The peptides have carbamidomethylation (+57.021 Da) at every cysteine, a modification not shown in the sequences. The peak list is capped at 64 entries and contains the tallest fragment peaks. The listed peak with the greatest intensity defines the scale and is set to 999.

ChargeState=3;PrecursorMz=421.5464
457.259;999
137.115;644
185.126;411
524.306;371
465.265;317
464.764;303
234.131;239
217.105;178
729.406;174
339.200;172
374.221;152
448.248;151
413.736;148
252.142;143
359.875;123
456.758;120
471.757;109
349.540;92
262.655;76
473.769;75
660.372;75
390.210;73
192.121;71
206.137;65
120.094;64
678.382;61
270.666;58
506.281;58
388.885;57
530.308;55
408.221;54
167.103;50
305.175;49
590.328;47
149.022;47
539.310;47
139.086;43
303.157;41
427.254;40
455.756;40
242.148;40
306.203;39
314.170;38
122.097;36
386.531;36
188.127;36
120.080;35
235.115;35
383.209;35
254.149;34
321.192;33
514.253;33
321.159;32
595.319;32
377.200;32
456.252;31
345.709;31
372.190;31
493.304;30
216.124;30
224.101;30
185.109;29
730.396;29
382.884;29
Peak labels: y8-H3PO4++ = 457.259, y1 = 185.126, y4 = 524.306, b2-H2O = 234.131, y6++ = 374.221, y7-H2O++ = 413.736, b2 = 252.142, y4++ = 262.655, PGR(+10)PLE internal = 660.372, precursor-H3PO4+++ = 388.885, y3 = 427.254, y2 = 314.170, b2-NH3 = 235.115, y9+++ = 383.209, y4-NH3++ = 254.149, PGR(+10) internal = 321.192, b3-H3PO4 = 321.159, y5++ = 345.709, y6-NH3 = 730.396
Potential peptides:
#1 DK(+8)S(ph)PGR(+10)PLER(+10) (prob. 99%)
Modified residues: a heavy SILAC label on K2, phosphorylation on S3, a heavy SILAC label on R6 and a heavy SILAC label on R10
Chemical formula: C30[13C]18H84N7[15N]10O19P
Monoisotopic mass: 1261.6174 Da
Taxon: Homo sapiens
Stretches of unproven order: S3-P4

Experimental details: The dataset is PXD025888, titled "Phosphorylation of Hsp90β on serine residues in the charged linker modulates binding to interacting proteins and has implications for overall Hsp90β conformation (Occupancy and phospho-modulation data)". organism=Homo sapiens. Instrument: Orbitrap Fusion.